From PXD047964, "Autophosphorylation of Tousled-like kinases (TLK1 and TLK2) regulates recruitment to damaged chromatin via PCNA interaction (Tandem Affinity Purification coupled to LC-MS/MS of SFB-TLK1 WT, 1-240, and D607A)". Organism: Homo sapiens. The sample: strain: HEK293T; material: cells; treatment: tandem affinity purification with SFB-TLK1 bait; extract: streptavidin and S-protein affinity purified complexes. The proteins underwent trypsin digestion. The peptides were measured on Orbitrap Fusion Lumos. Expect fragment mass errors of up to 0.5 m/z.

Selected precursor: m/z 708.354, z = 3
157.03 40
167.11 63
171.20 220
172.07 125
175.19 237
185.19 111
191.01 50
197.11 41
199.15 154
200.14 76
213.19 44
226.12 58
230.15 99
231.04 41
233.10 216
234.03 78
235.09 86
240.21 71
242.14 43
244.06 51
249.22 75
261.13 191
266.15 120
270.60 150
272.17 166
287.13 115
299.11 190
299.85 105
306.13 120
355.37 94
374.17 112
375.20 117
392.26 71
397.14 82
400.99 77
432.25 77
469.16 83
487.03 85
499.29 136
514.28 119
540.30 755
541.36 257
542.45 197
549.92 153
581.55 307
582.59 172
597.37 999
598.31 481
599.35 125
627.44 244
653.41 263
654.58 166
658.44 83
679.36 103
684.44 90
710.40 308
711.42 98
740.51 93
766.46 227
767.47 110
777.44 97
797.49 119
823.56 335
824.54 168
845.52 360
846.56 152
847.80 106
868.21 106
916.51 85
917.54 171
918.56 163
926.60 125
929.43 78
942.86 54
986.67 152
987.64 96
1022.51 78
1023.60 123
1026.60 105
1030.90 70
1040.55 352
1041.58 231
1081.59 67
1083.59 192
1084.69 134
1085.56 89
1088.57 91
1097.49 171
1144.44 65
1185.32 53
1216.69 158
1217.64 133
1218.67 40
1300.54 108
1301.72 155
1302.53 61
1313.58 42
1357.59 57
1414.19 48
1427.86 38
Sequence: FDVHQLANDPYLLPH[Carbamidomethyl]MR, probability 0.60; or FDVHQLANDPYLLPHM[Carbamidomethyl]R, probability 0.05
Same sequence; the site is what is uncertain.
Neutral mass: 2122.040 Da
Ion assignments (top candidate):
597.37 y4
598.31 y4 13C
1040.55 b9
823.56 y6
710.40 y5
627.44 b5
175.19 y1
1041.58 b9 13C
1083.59 y8
824.54 y6 13C
986.67 y7
499.29 b4
1084.69 y8 13C
306.13 y2
711.42 y5 13C
987.64 y7 13C
740.51 b6
235.09 a2
1022.51 b9-H2O